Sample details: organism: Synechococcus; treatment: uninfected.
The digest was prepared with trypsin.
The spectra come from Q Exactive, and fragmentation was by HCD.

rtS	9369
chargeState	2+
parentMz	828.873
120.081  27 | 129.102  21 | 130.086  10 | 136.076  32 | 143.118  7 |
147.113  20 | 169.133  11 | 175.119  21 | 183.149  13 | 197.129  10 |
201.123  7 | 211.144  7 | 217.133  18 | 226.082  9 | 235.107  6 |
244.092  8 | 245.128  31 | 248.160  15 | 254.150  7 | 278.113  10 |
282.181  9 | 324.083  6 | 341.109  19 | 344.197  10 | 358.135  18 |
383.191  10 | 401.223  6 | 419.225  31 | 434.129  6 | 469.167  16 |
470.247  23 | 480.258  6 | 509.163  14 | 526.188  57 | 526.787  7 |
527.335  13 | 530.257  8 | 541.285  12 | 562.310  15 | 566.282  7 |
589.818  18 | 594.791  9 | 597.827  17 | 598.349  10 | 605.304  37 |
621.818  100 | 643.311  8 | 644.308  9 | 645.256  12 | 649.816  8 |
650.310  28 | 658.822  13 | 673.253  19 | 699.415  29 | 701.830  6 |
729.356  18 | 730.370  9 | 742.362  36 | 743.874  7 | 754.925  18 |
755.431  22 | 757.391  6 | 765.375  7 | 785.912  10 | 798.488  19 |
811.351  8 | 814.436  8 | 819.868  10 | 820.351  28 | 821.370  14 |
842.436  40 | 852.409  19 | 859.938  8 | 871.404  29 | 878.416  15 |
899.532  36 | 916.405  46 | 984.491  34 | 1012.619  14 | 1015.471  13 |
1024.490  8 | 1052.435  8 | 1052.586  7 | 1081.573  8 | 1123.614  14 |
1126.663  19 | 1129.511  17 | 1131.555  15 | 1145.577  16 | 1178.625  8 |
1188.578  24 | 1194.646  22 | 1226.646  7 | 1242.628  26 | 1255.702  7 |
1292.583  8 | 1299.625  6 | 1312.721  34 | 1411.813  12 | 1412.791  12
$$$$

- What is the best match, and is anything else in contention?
  1) (pyro)-QNDQGFLEHWGNTK (high, 99%)

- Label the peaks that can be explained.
  147.11 y1 | 248.16 y2 | 419.23 y4 | 605.30 y5 | 742.36 y6 | 871.40 y7 | 984.49 y8 | 1131.56 y9 | 566.28 y9^2 | 1188.58 y10 | 594.79 y10^2 | 658.82 y11^2 | 226.08 b2 | 341.11 b3 | 469.17 b4 | 526.19 b5 | 673.25 b6 | 1052.44 b9 | 129.10 y1-H2O | 130.09 y1-NH3 | 649.82 y11-H2O^2 | 650.31 y11-NH3^2 | 324.08 b3-NH3 | 509.16 b5-NH3 | 819.87 precursor-H2O^2 | 358.14 int(NDQ) | 120.08 immonium F

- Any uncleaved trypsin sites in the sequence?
  No site was missed.

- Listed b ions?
  b2, b3, b4, b5, b6 and b9.

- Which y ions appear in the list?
  y1, y2, y4, y5, y6, y7, y8, y9, y10 and y11.

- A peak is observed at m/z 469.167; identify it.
  The ion b4 accounts for m/z 469.167: the first 4 residues (QNDQ), charge 1+.